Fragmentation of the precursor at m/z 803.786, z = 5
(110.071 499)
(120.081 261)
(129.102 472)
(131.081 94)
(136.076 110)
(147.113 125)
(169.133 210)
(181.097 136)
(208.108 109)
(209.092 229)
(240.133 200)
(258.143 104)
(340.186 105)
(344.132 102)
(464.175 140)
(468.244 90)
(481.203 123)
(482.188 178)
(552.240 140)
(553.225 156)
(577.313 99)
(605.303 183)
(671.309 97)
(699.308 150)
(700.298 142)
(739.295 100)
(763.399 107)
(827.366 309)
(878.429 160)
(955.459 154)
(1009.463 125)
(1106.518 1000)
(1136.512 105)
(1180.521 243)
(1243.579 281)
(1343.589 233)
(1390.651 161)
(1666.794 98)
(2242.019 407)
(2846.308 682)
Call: QPGTDAFQKPVPLEQHPDYAEYIFHPMDLC[+57.0215]TLEK
Probability: 90%
Other possibilities: nothing close
PTMs: carbamidomethylation on C30; Matched intensity: 80%; Backbone bonds with an ion: 10 of 33; Neutral mass: 4013.894 Da; Stretches of unproven order: Q1-V11, P12-H16, P17-E21, Y22-I23, L29-E33
Fragment assignments: Imm-H at 110.071; Imm-F at 120.081; y(1)-H2O at 129.102; Imm-Y at 136.076; y(1) at 147.113; b(2)-H2O at 208.108; b(2)-NH3 at 209.092; y(2)-H2O at 258.143; internal PLE at 340.186; internal PLEQ at 468.244; b(5)-H2O at 481.203; b(5)-NH3 at 482.188; b(6)-H2O at 552.240; b(6)-NH3 at 553.225; internal PLEQH at 605.303; b(7)-H2O at 699.308; b(7)-NH3 at 700.298; internal PDYAEY at 739.295; y(6) at 763.399; b(8)-H2O at 827.366; y(7) at 878.429; b(9)-H2O at 955.459; y(8) at 1009.463; y(9) at 1106.518; y(10) at 1243.579; y(11) at 1390.651; y(13) at 1666.794; y(18) at 2242.019; y(23) at 2846.308

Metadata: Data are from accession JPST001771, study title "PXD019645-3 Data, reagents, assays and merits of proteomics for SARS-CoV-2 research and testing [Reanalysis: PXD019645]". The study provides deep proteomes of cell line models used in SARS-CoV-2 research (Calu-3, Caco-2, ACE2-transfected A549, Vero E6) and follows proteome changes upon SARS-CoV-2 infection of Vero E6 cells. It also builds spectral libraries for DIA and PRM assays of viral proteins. Sample details: material: cells. Digestion enzyme: trypsin. MS/MS acquired on Orbitrap Fusion Lumos.